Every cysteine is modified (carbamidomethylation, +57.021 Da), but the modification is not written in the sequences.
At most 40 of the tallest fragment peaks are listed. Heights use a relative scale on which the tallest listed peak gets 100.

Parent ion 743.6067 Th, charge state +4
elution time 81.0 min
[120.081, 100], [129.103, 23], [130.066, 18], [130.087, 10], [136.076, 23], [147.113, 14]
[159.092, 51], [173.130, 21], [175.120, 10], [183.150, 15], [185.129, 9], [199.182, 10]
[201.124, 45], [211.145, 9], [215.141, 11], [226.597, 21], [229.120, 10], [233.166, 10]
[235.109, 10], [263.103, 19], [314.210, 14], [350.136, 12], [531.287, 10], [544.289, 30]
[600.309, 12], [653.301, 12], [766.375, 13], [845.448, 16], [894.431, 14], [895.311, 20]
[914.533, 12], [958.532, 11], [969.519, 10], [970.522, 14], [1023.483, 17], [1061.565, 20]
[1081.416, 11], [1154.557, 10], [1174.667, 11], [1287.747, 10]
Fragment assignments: 147.11 [y_1 +K], 544.29 [y_4 +PYH], 845.45 [y_7 +STI], 958.53 [y_8 +L], 895.31 [b_8], 1081.42 [b_9 +W], 129.10 [y_1-18], 130.09 [y_1-17], 314.21 [internal-LLS], 120.08 [immonium F], 136.08 [immonium Y], 159.09 [immonium W]
Interpretation: KTCDGM(ox)DAWIFDIDDTLLSTIPYHK (0.90)
Modifications: oxidation on M6
Matched intensity: 45%
Order not shown by the fragments: K1-A8, I10-L17, S19-I21, P22-H24

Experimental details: The sample material stems from Arabidopsis thaliana. Conditions of this sample: strain: Col-0; genotype: wild type; treatment: 15N metabolic labelling. Proteins were proteolysed with trypsin. Fragmentation: HCD; instrument: Orbitrap Exploris 240.